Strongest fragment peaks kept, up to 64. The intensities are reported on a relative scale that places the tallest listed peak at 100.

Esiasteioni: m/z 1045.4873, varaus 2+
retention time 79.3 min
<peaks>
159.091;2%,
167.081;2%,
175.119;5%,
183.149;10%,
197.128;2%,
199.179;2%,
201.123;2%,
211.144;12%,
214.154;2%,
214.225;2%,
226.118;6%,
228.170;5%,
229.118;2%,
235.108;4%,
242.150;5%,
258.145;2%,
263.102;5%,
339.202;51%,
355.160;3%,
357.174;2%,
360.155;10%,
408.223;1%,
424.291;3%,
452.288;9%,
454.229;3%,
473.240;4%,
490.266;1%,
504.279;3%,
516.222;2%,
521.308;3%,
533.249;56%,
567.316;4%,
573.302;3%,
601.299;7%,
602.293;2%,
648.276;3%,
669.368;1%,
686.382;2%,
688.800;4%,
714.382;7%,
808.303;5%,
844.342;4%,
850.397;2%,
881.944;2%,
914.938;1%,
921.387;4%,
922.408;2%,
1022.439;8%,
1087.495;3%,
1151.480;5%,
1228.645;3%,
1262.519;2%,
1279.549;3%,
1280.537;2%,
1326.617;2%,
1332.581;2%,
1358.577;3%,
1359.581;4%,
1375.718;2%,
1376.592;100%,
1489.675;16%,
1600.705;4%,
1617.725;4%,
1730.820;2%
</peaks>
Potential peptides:
1) DFPLQLPQETLC[Carbamidomethyl]DPTC[Carbamidomethyl]R [0.99]
PTMs: carbamidomethylation on C12 and carbamidomethylation on C16 | Elemental formula: C89H140N24O30S2 | Theoretical neutral mass: 2088.9609 Da | Mass error: -0.4 ppm | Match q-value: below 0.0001 | Precursor neutral mass: 2088.960 Da | Stretches of unproven order: D1-F2, P14-C16
Explained peaks:
1376.592,y11
533.249,y4
339.202,internal PLQ
1489.675,y12
211.144,internal PL
183.149,internal PL-CO
360.155,b3
452.288,internal PLQL
1022.439,y8
714.382,b6
601.299,b5
226.118,internal PQ
242.150,internal LQ
808.303,y6
263.102,b2
1151.480,y9
175.119,y1
688.800,y11(2+)
1359.581,y11-H2O M+1
1617.725,y13
235.108,a2
473.240,b4
921.387,y7
1600.705,y13-NH3
355.160,internal PQE
573.302,a5
1279.549,y10
648.276,y5
1358.577,y11-H2O
516.222,y4-NH3
686.382,a6
214.154,internal LQ-CO
1262.519,y10-NH3
1730.820,y14

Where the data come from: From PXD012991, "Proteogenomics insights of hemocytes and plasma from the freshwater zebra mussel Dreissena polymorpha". The sample under study is from Dreissena polymorpha. The peptides result from digestion with trypsin. The mass spectrometer used for acquisition was Q Exactive.